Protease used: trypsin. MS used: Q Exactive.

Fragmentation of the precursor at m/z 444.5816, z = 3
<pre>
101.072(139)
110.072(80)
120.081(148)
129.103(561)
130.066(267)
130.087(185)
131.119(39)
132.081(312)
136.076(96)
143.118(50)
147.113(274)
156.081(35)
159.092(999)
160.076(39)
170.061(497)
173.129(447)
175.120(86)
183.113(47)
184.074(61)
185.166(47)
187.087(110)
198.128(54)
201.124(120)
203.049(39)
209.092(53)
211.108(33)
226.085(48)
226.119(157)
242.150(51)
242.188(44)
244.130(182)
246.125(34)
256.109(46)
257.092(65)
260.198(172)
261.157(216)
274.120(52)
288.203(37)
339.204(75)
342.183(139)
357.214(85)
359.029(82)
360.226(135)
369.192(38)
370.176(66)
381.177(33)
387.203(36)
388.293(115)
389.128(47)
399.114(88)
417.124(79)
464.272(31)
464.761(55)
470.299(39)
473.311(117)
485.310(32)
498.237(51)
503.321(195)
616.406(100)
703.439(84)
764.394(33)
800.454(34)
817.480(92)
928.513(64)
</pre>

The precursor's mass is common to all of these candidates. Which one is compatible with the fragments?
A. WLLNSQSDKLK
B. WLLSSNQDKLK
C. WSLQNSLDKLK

Result: C, WSLQNSLDKLK.

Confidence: 0.99
Fragment ions: y1 (147.113), y2 (260.198), y3 (388.293), y4 (503.321), y5 (616.406), y6 (703.439), y7 (817.480), b2 (274.120), b3 (387.203), y1-H2O (129.103), y1-NH3 (130.087), y2-H2O (242.188), y4-H2O (485.310), y7-NH3 (800.454), y8-NH3 (928.513), y8-H2O 2+ (464.272), y8-NH3 2+ (464.761), b2-H2O (256.109), b3-H2O (369.192), b4-NH3 (498.237), a2 (246.125), int(LDK) (357.214), int(LDKL) (470.299), immonium Q (101.072), immonium W (159.092)